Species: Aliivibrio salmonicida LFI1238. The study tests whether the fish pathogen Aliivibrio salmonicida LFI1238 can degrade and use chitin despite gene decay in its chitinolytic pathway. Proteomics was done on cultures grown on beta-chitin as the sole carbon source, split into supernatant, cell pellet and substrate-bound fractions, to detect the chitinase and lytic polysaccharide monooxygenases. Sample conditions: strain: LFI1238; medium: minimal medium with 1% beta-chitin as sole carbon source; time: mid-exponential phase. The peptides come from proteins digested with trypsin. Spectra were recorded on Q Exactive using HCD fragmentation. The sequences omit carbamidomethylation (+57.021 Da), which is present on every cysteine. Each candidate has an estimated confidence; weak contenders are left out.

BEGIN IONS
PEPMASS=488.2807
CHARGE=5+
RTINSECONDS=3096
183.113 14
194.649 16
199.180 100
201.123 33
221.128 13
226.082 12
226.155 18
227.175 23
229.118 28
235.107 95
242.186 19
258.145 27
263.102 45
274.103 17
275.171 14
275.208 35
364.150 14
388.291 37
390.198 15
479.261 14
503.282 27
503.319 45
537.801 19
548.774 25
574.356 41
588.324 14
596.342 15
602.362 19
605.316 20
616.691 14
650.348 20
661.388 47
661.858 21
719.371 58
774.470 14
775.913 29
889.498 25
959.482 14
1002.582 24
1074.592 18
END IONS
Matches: {"LLDFTPKEIQHLLDLSADLKK": "99%"}
Molecular formula: C112H185N27O33 | Calculated monoisotopic mass: 2436.3628 Da | Precursor error: +1.8 ppm | Bond coverage: 11 of 20 | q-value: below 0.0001 | Source protein: Ornithine carbamoyltransferase (argI, B6EMS6) | Organism: Aliivibrio salmonicida
Peak assignments:
183.113	internal LS-H2O
194.649	y3++
199.180	a2
201.123	internal LS
226.155	internal PK
227.175	b2
229.118	internal LD
235.107	internal DF-CO
242.186	internal LK
258.145	internal KE
263.102	internal DF
274.103	internal SAD
275.208	y2
364.150	internal DFT
388.291	y3
479.261	internal HLLD
503.319	y4
574.356	y5
596.342	internal PKEIQ
616.691	y16+++
661.388	y6
661.858	b11++
774.470	y7
889.498	y8
1002.582	y9